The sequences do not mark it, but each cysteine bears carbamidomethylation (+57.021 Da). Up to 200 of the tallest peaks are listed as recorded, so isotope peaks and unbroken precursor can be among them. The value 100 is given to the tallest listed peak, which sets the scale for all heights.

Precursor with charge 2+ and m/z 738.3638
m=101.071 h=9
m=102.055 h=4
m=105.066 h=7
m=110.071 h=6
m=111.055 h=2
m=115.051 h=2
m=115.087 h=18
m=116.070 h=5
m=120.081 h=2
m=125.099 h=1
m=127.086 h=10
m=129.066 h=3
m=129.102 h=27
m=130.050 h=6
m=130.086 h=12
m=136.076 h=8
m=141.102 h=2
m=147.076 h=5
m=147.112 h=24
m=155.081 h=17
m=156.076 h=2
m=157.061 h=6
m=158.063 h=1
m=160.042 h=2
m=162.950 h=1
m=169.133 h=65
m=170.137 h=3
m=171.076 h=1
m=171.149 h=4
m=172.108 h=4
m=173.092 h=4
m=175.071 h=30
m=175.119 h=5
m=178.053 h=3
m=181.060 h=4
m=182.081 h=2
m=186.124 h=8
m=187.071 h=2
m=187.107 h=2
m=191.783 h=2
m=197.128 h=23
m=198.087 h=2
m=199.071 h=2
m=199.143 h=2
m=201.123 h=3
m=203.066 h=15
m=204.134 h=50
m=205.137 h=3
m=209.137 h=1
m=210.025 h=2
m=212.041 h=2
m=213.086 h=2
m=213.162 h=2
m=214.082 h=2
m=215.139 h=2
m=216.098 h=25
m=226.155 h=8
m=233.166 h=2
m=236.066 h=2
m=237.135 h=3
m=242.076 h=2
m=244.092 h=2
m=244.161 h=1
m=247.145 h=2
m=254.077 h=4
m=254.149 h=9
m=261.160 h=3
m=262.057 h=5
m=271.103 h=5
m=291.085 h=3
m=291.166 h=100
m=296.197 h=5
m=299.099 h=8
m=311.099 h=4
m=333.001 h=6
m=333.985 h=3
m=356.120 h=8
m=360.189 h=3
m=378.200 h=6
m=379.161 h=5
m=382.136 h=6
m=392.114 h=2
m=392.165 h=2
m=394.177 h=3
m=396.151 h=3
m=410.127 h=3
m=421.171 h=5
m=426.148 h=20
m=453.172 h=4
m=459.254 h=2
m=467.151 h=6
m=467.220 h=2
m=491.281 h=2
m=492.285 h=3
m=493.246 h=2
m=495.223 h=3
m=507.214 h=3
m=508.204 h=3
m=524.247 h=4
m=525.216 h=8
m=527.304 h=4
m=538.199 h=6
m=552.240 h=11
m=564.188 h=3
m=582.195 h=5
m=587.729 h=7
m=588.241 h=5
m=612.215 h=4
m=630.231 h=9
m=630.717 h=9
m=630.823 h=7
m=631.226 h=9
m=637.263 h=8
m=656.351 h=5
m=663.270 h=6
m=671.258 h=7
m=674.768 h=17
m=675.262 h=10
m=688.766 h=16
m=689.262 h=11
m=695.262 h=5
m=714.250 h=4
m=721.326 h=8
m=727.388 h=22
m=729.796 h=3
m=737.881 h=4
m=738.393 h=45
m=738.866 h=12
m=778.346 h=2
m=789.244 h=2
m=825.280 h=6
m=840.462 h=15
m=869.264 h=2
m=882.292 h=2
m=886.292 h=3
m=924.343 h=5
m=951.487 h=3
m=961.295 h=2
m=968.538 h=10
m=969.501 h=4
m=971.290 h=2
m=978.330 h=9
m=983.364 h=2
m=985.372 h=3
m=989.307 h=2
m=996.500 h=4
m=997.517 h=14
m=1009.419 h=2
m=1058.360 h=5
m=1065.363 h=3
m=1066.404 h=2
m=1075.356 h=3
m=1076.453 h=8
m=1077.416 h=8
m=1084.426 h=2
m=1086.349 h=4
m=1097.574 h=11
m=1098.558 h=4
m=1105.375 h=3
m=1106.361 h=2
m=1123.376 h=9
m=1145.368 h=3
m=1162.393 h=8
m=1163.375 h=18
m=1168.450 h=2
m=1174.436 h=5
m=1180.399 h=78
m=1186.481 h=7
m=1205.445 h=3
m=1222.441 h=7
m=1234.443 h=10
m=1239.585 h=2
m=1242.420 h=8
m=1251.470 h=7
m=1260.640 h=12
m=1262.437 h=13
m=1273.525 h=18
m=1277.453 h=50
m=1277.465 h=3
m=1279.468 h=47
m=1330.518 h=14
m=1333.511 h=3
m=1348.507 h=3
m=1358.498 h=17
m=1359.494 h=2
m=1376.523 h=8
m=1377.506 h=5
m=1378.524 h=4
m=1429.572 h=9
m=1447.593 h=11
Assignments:
ion	m/z
imm Q	101.07
imm E	102.06
y1-H2O	129.10
y1-NH3	130.09
imm Y	136.08
y1	147.11
b2-H2O	198.09
b2-NH3	199.07
b2	216.10
b3	379.16
b4	508.20
y4-H2O	527.30
y10(2+)	630.82
y5	656.35
y6	727.39
y7	840.46
y8	968.54
y9	1097.57
y10	1260.64
Peptide call: SQYEQLAE[Dehydrated]QNRK (prob. 35%)
Neutral mass: 1474.713 Da

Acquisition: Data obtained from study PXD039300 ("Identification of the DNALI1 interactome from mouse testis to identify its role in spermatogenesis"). This one is from Mus musculus. Conditions of this sample: material: testis; genotype: Dnali1 knockout; treatment: anti-DNALI1 immunoprecipitation; extract: anti-DNALI1 immunoprecipitate; method: Orbitrap Fusion HCD DDA. Digestion of the proteins employed trypsin. Peaks come from MaxQuant's processed lists, in which most multiply charged fragments are given as 1+.